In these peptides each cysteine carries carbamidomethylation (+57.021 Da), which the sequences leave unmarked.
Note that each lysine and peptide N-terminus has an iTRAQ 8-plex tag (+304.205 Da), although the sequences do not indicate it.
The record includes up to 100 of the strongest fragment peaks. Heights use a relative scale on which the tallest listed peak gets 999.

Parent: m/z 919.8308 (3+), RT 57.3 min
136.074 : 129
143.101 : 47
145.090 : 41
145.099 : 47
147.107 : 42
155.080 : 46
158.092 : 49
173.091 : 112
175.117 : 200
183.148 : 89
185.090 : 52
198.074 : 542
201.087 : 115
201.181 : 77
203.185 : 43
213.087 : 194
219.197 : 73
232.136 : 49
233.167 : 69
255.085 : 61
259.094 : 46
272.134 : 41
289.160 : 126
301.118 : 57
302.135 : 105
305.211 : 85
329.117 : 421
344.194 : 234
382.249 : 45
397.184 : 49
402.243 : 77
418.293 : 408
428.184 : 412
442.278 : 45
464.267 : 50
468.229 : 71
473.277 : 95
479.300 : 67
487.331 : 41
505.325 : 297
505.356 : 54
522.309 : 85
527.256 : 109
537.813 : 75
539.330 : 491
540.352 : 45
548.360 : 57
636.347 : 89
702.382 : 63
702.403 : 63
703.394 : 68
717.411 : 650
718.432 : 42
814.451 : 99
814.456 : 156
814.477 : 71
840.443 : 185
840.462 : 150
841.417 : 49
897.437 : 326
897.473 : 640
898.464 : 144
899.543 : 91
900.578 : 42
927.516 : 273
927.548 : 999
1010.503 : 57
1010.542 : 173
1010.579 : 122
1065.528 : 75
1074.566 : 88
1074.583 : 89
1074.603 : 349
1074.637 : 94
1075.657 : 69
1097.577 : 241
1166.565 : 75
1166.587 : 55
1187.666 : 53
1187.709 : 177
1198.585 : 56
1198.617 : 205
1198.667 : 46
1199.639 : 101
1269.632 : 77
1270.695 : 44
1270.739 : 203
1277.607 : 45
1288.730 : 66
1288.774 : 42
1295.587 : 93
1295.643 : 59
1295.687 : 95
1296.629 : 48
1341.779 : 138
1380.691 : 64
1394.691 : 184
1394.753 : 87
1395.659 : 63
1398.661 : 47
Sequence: ISPDPIFLTAEATSLGGFYAINR (prob. 99%)
Formula: C120[13C]7H197N30[15N]O37 | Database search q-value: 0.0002 | Neutral mass: 2756.471 Da
Ions assigned:
- 136.074: imm Y
- 155.080: int. TA-H2O
- 158.092: y_1-NH3
- 173.091: int. TA
- 175.117: y_1
- 185.090: int. SP
- 201.087: int. AE
- 213.087: int. PD
- 272.134: y_2-NH3
- 289.160: y_2
- 302.135: int. TAE
- 305.211: intact tag
- 402.243: y_3
- 418.293: b_1
- 473.277: y_4
- 505.325: b_2
- 636.347: y_5
- 717.411: b_4
- 814.456: b_5
- 840.443: y_7
- 897.473: y_8
- 899.543: a_6
- 927.548: b_6
- 1010.542: y_9
- 1074.603: b_7
- 1097.577: y_10
- 1187.709: b_8
- 1198.617: y_11
- 1270.739: b_9-H2O
- 1288.730: b_9
- 1341.779: b_10-H2O
- 1380.691: y_13-H2O

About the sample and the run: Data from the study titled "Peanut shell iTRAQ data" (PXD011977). Biological source: Arachis hypogaea. Experimental condition: run type: fraction series; material: shell; extract: high-pH reversed-phase peptide fraction; itraq channels: mixed treatment conditions. Protein digestion was performed with trypsin. Note that the instrument was TripleTOF 5600.